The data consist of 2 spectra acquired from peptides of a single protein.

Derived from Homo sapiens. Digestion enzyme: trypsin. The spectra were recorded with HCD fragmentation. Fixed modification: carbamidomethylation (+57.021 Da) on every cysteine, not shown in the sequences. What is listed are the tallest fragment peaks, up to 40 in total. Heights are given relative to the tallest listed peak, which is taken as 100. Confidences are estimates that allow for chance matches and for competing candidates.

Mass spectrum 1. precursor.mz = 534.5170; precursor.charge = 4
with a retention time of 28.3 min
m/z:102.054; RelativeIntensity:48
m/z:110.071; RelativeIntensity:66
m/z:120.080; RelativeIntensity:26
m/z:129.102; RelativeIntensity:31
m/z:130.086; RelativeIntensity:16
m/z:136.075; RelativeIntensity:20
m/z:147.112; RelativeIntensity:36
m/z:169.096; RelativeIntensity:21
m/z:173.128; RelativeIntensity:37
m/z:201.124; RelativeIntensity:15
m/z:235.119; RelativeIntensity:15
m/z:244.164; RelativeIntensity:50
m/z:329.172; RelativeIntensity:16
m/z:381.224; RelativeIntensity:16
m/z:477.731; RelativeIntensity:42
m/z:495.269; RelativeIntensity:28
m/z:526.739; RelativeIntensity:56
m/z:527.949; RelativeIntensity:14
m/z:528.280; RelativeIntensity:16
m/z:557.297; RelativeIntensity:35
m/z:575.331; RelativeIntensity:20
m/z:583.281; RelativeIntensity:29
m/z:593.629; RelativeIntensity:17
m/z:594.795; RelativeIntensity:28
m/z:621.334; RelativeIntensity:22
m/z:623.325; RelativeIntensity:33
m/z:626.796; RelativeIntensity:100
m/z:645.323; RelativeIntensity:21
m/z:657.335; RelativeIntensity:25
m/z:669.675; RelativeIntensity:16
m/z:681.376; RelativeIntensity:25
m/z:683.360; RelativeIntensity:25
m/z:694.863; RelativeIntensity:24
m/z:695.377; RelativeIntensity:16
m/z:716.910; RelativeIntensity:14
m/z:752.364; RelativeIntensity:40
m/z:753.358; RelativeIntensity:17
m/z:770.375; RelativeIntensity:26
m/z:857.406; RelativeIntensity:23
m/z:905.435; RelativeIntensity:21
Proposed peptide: ENIRQEISIM(+15.99)NCLHHPK
Confidence: 99%
Peak assignments:
m/z:102.054; RelativeIntensity:48; ion:a1+
m/z:110.071; RelativeIntensity:66; ion:immonium H
m/z:120.080; RelativeIntensity:26; ion:?
m/z:129.102; RelativeIntensity:31; ion:y1-H2O+
m/z:130.086; RelativeIntensity:16; ion:y1-NH3+
m/z:136.075; RelativeIntensity:20; ion:?
m/z:147.112; RelativeIntensity:36; ion:y1+
m/z:169.096; RelativeIntensity:21; ion:?
m/z:173.128; RelativeIntensity:37; ion:int IS-CO
m/z:201.124; RelativeIntensity:15; ion:int IS
m/z:235.119; RelativeIntensity:15; ion:int HP
m/z:244.164; RelativeIntensity:50; ion:y2+
m/z:329.172; RelativeIntensity:16; ion:?
m/z:381.224; RelativeIntensity:16; ion:y3+
m/z:477.731; RelativeIntensity:42; ion:?
m/z:495.269; RelativeIntensity:28; ion:b4-H2O+
m/z:526.739; RelativeIntensity:56; ion:y8++
m/z:527.949; RelativeIntensity:14; ion:?
m/z:528.280; RelativeIntensity:16; ion:?
m/z:557.297; RelativeIntensity:35; ion:?
m/z:575.331; RelativeIntensity:20; ion:?
m/z:583.281; RelativeIntensity:29; ion:y9++
m/z:593.629; RelativeIntensity:17; ion:y14+++
m/z:594.795; RelativeIntensity:28; ion:y10-CH4SO++
m/z:621.334; RelativeIntensity:22; ion:?
m/z:623.325; RelativeIntensity:33; ion:b5-H2O+
m/z:626.796; RelativeIntensity:100; ion:y10++
m/z:645.323; RelativeIntensity:21; ion:?
m/z:657.335; RelativeIntensity:25; ion:?
m/z:669.675; RelativeIntensity:16; ion:?
m/z:681.376; RelativeIntensity:25; ion:?
m/z:683.360; RelativeIntensity:25; ion:?
m/z:694.863; RelativeIntensity:24; ion:?
m/z:695.377; RelativeIntensity:16; ion:?
m/z:716.910; RelativeIntensity:14; ion:?
m/z:752.364; RelativeIntensity:40; ion:b6-H2O+
m/z:753.358; RelativeIntensity:17; ion:?
m/z:770.375; RelativeIntensity:26; ion:b6+
m/z:857.406; RelativeIntensity:23; ion:?
m/z:905.435; RelativeIntensity:21; ion:y7+

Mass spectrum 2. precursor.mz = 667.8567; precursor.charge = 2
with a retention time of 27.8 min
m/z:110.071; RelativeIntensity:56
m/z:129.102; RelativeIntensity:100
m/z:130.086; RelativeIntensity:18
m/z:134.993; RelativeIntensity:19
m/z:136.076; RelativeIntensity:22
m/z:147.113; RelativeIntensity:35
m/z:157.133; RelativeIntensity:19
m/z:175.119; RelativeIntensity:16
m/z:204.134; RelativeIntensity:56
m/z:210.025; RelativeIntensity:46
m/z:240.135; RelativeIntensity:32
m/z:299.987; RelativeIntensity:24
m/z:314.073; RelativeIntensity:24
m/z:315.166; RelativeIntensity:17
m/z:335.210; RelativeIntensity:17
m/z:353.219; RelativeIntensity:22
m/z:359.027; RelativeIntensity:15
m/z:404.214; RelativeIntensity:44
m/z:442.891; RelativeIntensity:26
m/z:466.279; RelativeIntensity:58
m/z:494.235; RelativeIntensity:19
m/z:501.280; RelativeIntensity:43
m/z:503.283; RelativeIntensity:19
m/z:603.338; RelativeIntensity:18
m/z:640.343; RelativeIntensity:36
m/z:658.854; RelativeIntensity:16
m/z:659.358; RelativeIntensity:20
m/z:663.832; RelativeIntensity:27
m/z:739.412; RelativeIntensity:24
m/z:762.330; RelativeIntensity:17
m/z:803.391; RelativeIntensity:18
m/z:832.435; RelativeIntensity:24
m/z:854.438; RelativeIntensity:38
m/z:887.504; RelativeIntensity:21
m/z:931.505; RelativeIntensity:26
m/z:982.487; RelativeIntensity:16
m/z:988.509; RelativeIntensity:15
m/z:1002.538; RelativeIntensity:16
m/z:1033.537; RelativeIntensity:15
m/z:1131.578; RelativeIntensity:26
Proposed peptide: (-17.03)-QKLQDVHVAEGK
Confidence: 99%
Peak assignments:
m/z:110.071; RelativeIntensity:56; ion:immonium H
m/z:129.102; RelativeIntensity:100; ion:y1-H2O+
m/z:130.086; RelativeIntensity:18; ion:y1-NH3+
m/z:134.993; RelativeIntensity:19; ion:?
m/z:136.076; RelativeIntensity:22; ion:?
m/z:147.113; RelativeIntensity:35; ion:y1+
m/z:157.133; RelativeIntensity:19; ion:?
m/z:175.119; RelativeIntensity:16; ion:?
m/z:204.134; RelativeIntensity:56; ion:y2+
m/z:210.025; RelativeIntensity:46; ion:?
m/z:240.135; RelativeIntensity:32; ion:b2+
m/z:299.987; RelativeIntensity:24; ion:?
m/z:314.073; RelativeIntensity:24; ion:?
m/z:315.166; RelativeIntensity:17; ion:y3-H2O+
m/z:335.210; RelativeIntensity:17; ion:b3-H2O+
m/z:353.219; RelativeIntensity:22; ion:b3+
m/z:359.027; RelativeIntensity:15; ion:?
m/z:404.214; RelativeIntensity:44; ion:y4+
m/z:442.891; RelativeIntensity:26; ion:?
m/z:466.279; RelativeIntensity:58; ion:?
m/z:494.235; RelativeIntensity:19; ion:?
m/z:501.280; RelativeIntensity:43; ion:?
m/z:503.283; RelativeIntensity:19; ion:y5+
m/z:603.338; RelativeIntensity:18; ion:y11-H2O++
m/z:640.343; RelativeIntensity:36; ion:y6+
m/z:658.854; RelativeIntensity:16; ion:prec-H2O++
m/z:659.358; RelativeIntensity:20; ion:prec-H2O++ isotope
m/z:663.832; RelativeIntensity:27; ion:?
m/z:739.412; RelativeIntensity:24; ion:y7+
m/z:762.330; RelativeIntensity:17; ion:?
m/z:803.391; RelativeIntensity:18; ion:?
m/z:832.435; RelativeIntensity:24; ion:b7+
m/z:854.438; RelativeIntensity:38; ion:y8+
m/z:887.504; RelativeIntensity:21; ion:?
m/z:931.505; RelativeIntensity:26; ion:b8+
m/z:982.487; RelativeIntensity:16; ion:?
m/z:988.509; RelativeIntensity:15; ion:?
m/z:1002.538; RelativeIntensity:16; ion:b9+
m/z:1033.537; RelativeIntensity:15; ion:?
m/z:1131.578; RelativeIntensity:26; ion:b10+

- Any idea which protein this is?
  Myosin light chain kinase, smooth muscle (MYLK, Q15746).